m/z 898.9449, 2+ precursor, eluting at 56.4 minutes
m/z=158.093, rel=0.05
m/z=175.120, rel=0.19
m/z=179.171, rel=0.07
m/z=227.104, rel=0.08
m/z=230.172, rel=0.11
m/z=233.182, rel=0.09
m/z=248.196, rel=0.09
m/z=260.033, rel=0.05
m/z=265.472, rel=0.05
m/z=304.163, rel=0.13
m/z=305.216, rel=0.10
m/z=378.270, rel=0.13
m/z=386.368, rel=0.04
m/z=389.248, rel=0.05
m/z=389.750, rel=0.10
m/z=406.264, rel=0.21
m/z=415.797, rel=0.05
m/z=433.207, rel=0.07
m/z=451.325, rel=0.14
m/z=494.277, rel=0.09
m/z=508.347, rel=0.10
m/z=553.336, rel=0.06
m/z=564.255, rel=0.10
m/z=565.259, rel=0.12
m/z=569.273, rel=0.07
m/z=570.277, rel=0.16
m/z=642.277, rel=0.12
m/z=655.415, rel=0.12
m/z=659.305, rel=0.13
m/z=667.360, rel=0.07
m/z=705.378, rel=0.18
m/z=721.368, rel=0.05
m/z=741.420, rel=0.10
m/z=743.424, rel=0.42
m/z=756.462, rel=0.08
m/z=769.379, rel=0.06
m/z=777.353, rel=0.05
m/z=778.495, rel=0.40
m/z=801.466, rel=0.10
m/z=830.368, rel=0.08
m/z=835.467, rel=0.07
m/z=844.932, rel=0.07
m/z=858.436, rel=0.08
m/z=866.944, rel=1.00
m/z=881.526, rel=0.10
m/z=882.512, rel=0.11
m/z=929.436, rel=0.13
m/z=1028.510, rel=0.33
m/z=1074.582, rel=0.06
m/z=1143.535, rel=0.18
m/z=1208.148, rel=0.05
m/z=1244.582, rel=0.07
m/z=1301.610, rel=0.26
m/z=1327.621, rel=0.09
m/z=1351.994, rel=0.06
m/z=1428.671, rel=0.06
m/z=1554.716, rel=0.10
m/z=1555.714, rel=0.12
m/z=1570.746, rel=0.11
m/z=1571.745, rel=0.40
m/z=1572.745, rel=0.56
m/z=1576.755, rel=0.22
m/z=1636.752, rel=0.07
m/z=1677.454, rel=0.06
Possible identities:
1. [TMTpro]-TM[Oxidation]TDVVGNPEEER: 99%
PTMs: a TMTpro tag on the N-terminus and oxidation on M2 | Calculated mass: 1795.8583 Da | Backbone bonds with an ion: 10 of 12 | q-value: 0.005 | Protein: SWI/SNF-related matrix-associated actin-dependent regulator of chromatin subfamily D member 1 (Smarcd1, Q61466) | Location: 465-477 | Observed mass: 1795.875 Da | Stretches of unproven order: G7-N8, P9-E10
Explained peaks: 158.093 y(1)-NH3, 175.120 y(1), 304.163 y(2), 305.216 tag ion, 378.270 a(1), 406.264 b(1), 433.207 y(3), 642.277 y(5)-NH3, 659.305 y(5), 705.378 b(4)-CH4SO, 769.379 b(4), 830.368 y(7), 866.944 precursor-CH4SO^2+, 929.436 y(8), 1028.510 y(9), 1074.582 b(8)-CH4SO, 1143.535 y(10), 1244.582 y(11), 1327.621 y(12)-CH4SO

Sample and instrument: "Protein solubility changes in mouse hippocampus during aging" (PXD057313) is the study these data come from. Source species: Mus musculus. Sample conditions: run type: fraction series; material: hippocampus; fraction: 11. Digest: trypsin. Instrument: Orbitrap Exploris 480 (fragmentation by HCD).